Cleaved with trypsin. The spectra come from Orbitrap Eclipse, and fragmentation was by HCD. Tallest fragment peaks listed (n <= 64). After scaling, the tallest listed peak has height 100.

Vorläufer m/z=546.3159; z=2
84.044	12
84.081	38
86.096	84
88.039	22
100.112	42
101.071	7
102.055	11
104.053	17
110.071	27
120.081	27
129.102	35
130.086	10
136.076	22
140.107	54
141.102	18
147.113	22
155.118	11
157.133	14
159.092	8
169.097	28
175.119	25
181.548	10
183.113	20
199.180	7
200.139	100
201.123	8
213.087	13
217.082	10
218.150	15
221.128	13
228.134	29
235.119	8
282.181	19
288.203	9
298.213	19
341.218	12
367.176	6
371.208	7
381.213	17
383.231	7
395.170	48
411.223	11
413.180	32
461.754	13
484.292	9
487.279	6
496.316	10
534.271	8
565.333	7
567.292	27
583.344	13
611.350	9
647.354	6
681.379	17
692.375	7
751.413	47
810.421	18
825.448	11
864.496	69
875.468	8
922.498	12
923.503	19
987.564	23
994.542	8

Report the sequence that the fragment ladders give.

Precursor m/z 546.3159 at 2+ works out to 1090.617 Da neutral mass.

y series, reading in from the C-terminus, initial value water plus a proton (19.018):
y1 147.113: +128.095 = K
y2 218.150: +71.037 = A
y3 381.213: +163.063 = Y
y4 567.292: +186.079 = W
y 751.413: +184.121 = a gap, perhaps A + L/I
y 864.496: +113.083 = L/I
From the last y ion to the whole peptide (MH+): 227.13 = a gap, perhaps A + R, or L/I + N, or Q + V

b series, N-terminal end first, starting from the mass of a proton (1.007):
b2 228.134: +227.127 = a gap, perhaps A + R, or L/I + N, or Q + V
b3 341.218: +113.084 = L/I

Reading, N- to C-terminus: [gap 227.127]L[gap 184.121]WYAK (unresolved stretches are given as masses). Read L as L or I.

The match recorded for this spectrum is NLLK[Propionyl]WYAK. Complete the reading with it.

227.127 Da is NL, whose residues add up to 227.127.
184.121 Da is K[Propionyl], whose residues add up to 184.121.
The peptide's calculated mass is 1090.618 Da.

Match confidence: fairly high, 90%
Peak labels: 200.139 (a2+) | 86.096 (immonium L/I) | 864.496 (y6+) | 751.413 (y5+) | 84.081 (immonium K-NH3) | 129.102 (y1-H2O+) | 228.134 (b2+) | 567.292 (y4+) | 147.113 (y1+) | 136.076 (immonium Y) | 381.213 (y3+) | 218.150 (y2+) | 341.218 (b3+) | 130.086 (y1-NH3+) | 484.292 (int LK[Propionyl]W) | 201.123 (y2-NH3+) | 159.092 (immonium W) | 534.271 (int K[Propionyl]WY) | 647.354 (int LK[Propionyl]WY)